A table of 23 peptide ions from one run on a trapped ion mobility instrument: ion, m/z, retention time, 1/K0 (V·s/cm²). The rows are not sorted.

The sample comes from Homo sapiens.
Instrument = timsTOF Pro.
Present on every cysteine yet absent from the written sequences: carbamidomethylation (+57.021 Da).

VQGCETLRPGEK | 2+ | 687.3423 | 19.8 min | 0.975
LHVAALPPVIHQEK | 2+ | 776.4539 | 43.5 min | 1.075
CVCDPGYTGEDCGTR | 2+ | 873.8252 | 29.7 min | 1.027
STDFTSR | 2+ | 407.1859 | 14.8 min | 0.775
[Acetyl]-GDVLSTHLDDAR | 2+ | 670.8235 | 52.5 min | 1.000
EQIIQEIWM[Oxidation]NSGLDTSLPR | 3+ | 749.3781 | 61.6 min | 0.911
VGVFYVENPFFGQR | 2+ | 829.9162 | 87.0 min | 1.065
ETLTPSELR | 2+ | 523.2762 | 38.1 min | 0.870
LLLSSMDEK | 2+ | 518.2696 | 45.3 min | 0.876
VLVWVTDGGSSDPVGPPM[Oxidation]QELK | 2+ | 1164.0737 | 72.8 min | 1.252
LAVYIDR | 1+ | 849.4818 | 40.6 min | 1.107
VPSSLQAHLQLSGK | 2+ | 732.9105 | 42.5 min | 1.059
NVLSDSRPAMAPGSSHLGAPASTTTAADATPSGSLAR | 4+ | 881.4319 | 52.0 min | 1.127
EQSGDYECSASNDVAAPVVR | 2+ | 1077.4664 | 44.9 min | 1.168
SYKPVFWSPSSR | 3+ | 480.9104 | 46.7 min | 0.780
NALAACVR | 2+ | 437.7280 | 25.0 min | 0.799
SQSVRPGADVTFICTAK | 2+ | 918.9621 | 45.6 min | 1.095
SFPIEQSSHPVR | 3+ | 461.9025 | 32.3 min | 0.794
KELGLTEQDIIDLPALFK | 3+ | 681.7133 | 95.5 min | 0.878
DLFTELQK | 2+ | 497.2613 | 61.3 min | 0.852
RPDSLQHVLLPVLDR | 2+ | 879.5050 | 64.3 min | 1.133
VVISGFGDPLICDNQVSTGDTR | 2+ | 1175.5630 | 76.6 min | 1.257
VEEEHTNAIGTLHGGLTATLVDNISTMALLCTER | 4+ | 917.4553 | 95.1 min | 1.000